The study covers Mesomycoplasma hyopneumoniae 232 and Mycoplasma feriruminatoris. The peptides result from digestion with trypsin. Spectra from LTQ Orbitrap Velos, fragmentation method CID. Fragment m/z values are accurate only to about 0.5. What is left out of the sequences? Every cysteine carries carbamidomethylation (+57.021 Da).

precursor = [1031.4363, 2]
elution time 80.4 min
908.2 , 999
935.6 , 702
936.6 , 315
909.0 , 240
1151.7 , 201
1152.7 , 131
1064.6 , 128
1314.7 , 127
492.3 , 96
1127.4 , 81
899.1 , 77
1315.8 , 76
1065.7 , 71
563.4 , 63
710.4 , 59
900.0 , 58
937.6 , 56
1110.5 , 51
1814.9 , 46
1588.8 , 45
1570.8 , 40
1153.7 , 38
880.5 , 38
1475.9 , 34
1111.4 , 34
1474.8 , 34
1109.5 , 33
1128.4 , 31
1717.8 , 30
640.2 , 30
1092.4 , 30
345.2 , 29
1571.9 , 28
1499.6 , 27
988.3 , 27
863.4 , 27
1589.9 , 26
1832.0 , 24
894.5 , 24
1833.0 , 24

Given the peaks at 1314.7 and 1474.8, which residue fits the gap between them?
Delta = 160.1; match: cysteine (C) with carbamidomethylation (residue mass 160.0).

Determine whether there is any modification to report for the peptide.
Negative.

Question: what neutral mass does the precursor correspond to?
2060.858 Da [(m/z − 1.00728) × 2].

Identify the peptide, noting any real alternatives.
SCPENCYSEPQFAFIGR
Assignment confidence: 0.90

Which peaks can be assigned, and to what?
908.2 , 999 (y15^2)
935.6 , 702 (y8)
936.6 , 315 (y8 13C)
909.0 , 240 (n/a)
1151.7 , 201 (y10)
1152.7 , 131 (y10 13C)
1064.6 , 128 (y9)
1314.7 , 127 (y11)
492.3 , 96 (y4)
1127.4 , 81 (b9)
899.1 , 77 (y15-H2O^2)
1315.8 , 76 (y11 13C)
1065.7 , 71 (y9 13C)
563.4 , 63 (y5)
710.4 , 59 (y6)
900.0 , 58 (n/a)
937.6 , 56 (n/a)
1110.5 , 51 (b9-NH3)
1814.9 , 46 (y15)
1588.8 , 45 (y13)
1570.8 , 40 (n/a)
1153.7 , 38 (n/a)
880.5 , 38 (n/a)
1475.9 , 34 (y12 13C)
1111.4 , 34 (b9-NH3 13C)
1474.8 , 34 (y12)
1109.5 , 33 (b9-H2O)
1128.4 , 31 (b9 13C)
1717.8 , 30 (n/a)
640.2 , 30 (n/a)
1092.4 , 30 (n/a)
345.2 , 29 (n/a)
1571.9 , 28 (n/a)
1499.6 , 27 (b12)
988.3 , 27 (n/a)
863.4 , 27 (n/a)
1589.9 , 26 (y13 13C)
1832.0 , 24 (n/a)
894.5 , 24 (b7-NH3)
1833.0 , 24 (n/a)

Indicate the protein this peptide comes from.
Probable GTP-binding protein EngB (engB, Q600K7, Mesomycoplasma hyopneumoniae), residues 29 to 45.